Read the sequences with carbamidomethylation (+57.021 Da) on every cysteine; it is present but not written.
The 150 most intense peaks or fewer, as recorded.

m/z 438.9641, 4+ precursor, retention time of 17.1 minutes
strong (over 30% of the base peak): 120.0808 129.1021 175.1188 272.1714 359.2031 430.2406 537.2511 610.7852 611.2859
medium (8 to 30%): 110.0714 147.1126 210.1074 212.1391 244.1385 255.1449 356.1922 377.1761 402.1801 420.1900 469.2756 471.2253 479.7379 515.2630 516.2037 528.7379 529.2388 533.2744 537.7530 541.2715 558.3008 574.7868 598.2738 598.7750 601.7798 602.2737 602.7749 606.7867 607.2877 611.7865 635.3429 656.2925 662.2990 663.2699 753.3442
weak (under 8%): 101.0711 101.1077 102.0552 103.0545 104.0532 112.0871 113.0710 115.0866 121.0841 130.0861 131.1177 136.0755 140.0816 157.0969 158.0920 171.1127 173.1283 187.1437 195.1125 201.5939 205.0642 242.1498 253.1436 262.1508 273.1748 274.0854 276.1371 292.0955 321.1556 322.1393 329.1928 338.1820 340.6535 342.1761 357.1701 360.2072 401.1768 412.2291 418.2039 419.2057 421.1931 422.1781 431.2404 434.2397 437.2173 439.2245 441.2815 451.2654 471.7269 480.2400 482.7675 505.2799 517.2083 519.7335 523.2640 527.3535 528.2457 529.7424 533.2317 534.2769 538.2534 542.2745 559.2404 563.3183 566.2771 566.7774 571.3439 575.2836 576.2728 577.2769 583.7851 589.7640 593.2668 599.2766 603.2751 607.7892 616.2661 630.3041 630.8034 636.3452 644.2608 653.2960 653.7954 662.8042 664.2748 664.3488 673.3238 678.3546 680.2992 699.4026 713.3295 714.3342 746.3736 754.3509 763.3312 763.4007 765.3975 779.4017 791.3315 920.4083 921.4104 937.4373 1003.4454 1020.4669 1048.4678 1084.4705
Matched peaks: 175.1188 = y(1), 272.1714 = y(2), 359.2031 = y(3), 430.2406 = y(4), 558.3008 = y(5), 673.3238 = y(6), 479.7379 = y(8)++, 537.2511 = y(9)++, 610.7852 = y(10)++, 276.1371 = b(2), 420.1900 = b(4), 533.2744 = b(5), 598.2738 = b(10)++, 662.2990 = b(11)++, 158.0920 = y(1)-NH3, 255.1449 = y(2)-NH3, 342.1761 = y(3)-NH3, 412.2291 = y(4)-H2O, 541.2715 = y(5)-NH3, 656.2925 = y(6)-NH3, 471.2253 = y(8)-NH3++, 528.2457 = y(9)-H2O++, 528.7379 = y(9)-NH3++, 601.7798 = y(10)-H2O++, 602.2737 = y(10)-NH3++, 212.1391 = b(2)-CH4SO, 356.1922 = b(4)-CH4SO, 402.1801 = b(4)-H2O, 201.5939 = b(4)-H2O++, 469.2756 = b(5)-CH4SO, 515.2630 = b(5)-H2O, 589.7640 = b(10)-NH3++, 653.2960 = b(11)-H2O++, 653.7954 = b(11)-NH3++, 101.1077 = a(1), 505.2799 = a(5), 205.0642 = int M[+15.9949]G, 274.0854 = int M[+15.9949]GS-H2O, 292.0955 = int M[+15.9949]GS, 401.1768 = int DRE, 419.2057 = int FDR, 516.2037 = int DRED, 529.2388 = int REDQ, 101.0711 = immonium Q, 102.0552 = immonium E, 104.0532 = immonium M, 112.0871 = immonium R-NH3, 120.0808 = immonium F, 121.0841 = immonium F isotope, 273.1748 = y(2) isotope, 360.2072 = y(3) isotope, 421.1931 = b(4) isotope, 431.2404 = y(4) isotope, 471.7269 = y(8)-NH3++ isotope, 480.2400 = y(8)++ isotope, 517.2083 = int DRED isotope, 534.2769 = b(5) isotope, 537.7530 = y(9)++ isotope, 538.2534 = y(9)++ 2nd isotope, 542.2745 = y(5)-NH3 isotope, 598.7750 = b(10)++ isotope, 599.2766 = b(10)++ 2nd isotope, 602.7749 = y(10)-NH3++ isotope, 603.2751 = y(10)-NH3++ 2nd isotope, 611.2859 = y(10)++ isotope, 611.7865 = y(10)++ 2nd isotope, 662.8042 = b(11)++ isotope
Peptide candidates:
* KM[+15.9949]GSIFDREDQASPR - secure
Mass error: +0.7 ppm | Intensity explained: 65% | Bond coverage: 11 of 14 | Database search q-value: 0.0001 | Protein match: Smoothelin (SMTN, P53814) | Measured neutral mass: 1751.827 Da | Stretches of unproven order: K1-M2, G3-S4, R8-E9

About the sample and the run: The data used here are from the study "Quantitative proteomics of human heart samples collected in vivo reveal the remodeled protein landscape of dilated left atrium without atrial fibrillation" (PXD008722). Taxon: Homo sapiens. Proteolysis: trypsin. MS/MS on Q Exactive, fragmentation by HCD.